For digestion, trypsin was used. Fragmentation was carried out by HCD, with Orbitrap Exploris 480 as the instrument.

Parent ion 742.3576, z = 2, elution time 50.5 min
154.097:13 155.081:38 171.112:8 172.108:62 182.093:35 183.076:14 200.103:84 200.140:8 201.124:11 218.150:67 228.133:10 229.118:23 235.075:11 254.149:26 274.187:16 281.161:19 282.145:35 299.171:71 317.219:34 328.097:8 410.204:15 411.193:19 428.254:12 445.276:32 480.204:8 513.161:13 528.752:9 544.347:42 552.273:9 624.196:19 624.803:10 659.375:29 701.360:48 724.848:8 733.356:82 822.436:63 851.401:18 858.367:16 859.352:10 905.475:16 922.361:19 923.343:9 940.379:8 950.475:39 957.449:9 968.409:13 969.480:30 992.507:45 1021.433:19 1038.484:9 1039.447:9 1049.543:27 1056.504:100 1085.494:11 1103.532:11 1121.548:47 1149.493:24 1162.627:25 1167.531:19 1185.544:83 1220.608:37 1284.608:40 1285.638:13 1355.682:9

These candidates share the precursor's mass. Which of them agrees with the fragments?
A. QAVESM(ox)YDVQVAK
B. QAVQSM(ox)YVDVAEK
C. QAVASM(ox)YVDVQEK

A. Matched fragment ions of the b and y series: 15 for A, 4 for B and 4 for C.

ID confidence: very high, 99%
Labelled peaks:
218.150: y2 +AK
317.219: y3 +V
445.276: y4 +Q
544.347: y5 +V
659.375: y6 +D
822.436: y7 +Y
969.480: y8 +M(ox)
1056.504: y9 +S
528.752: y9^2
1185.544: y10 +E
1284.608: y11 +V
200.103: b2 +QA
299.171: b3 +V
940.379: b8
1039.447: b9 +V
200.140: y2-H2O
201.124: y2-NH3
428.254: y4-NH3
905.475: y8-CH4SO
992.507: y9-CH4SO
1038.484: y9-H2O
1121.548: y10-CH4SO
1167.531: y10-H2O
182.093: b2-H2O
183.076: b2-NH3
281.161: b3-H2O
282.145: b3-NH3
410.204: b4-H2O
411.193: b4-NH3
922.361: b8-H2O
923.343: b8-NH3
1021.433: b9-H2O
1149.493: b10-H2O
172.108: a2
733.356: p-H2O^2
171.112: internal-AV
228.133: internal-VQ
229.118: internal-VE
235.075: internal-SM(ox)